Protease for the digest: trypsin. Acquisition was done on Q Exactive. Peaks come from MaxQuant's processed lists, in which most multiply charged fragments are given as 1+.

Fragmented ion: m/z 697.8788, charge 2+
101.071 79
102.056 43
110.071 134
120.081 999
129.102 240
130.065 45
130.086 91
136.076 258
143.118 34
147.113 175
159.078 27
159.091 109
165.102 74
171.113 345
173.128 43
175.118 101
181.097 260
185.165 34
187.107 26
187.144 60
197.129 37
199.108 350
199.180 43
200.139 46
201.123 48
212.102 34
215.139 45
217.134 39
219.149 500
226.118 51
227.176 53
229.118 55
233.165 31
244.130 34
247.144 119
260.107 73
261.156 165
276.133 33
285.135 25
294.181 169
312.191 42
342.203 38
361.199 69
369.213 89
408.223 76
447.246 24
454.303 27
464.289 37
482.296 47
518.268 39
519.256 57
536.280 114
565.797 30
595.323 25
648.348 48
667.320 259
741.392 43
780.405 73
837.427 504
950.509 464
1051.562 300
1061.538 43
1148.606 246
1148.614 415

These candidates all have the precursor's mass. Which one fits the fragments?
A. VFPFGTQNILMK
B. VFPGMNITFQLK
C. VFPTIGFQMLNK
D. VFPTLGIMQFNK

The answer is VFPTLGIMQFNK, option D. The b and y ion matches total 5 for A, 5 for B, 9 for C and 12 for D.

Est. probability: 0.99
Peak annotations: 101.071 Q immonium, 120.081 F immonium, 129.102 y1-H2O+, 130.086 y1-NH3+, 143.118 internal LG-CO, 147.113 y1+, 171.113 internal LG, 181.097 internal PT-H2O, 187.144 internal TL-CO, 197.129 internal TL-H2O, 199.108 internal PT, 215.139 internal TL, 219.149 a2+, 244.130 y2-NH3+, 247.144 b2+, 260.107 internal MQ, 261.156 y2+, 276.133 internal QF, 294.181 internal PTL-H2O, 312.191 internal PTL, 369.213 internal PTLG, 408.223 y3+, 482.296 internal PTLGI, 518.268 y4-H2O+, 519.256 y4-NH3+, 536.280 y4+, 565.797 y10-H2O++, 648.348 y11++, 667.320 y5+, 780.405 y6+, 837.427 y7+, 950.509 y8+, 1051.562 y9+, 1148.614 y10+